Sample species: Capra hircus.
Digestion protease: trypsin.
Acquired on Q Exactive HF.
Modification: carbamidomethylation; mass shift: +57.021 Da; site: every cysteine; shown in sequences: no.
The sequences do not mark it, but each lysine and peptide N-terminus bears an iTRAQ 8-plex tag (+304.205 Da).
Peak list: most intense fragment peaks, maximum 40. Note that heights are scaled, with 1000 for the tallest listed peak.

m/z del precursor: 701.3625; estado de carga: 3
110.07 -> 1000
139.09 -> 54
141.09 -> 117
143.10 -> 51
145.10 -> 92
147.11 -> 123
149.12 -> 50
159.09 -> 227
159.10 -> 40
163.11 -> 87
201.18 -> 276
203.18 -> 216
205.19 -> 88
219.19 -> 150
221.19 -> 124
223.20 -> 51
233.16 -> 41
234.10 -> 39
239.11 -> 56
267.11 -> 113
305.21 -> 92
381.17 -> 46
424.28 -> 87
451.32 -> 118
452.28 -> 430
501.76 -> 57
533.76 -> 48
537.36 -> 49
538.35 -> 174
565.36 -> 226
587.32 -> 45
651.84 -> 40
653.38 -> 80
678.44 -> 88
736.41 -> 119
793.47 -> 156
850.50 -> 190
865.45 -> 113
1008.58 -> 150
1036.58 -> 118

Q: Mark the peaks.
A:
imm. H 110.07
imm. W 159.09
HE-CO internal 239.11
HE internal 267.11
cleaved tag 305.21
GWH internal 381.17
a1 424.28
y1 451.32
b1 452.28
y6-CH4SO^2 501.76
y6^2 533.76
a2 537.36
y2 538.35
b2 565.36
b7^2 587.32
b8^2 651.84
y3 653.38
b3 678.44
y4-CH4SO 736.41
b4 793.47
b5 850.50
y5-CH4SO 865.45
a6 1008.58
b6 1036.58

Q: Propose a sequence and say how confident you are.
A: FILDGWHEM(ox)DSK
Posterior probability: 0.99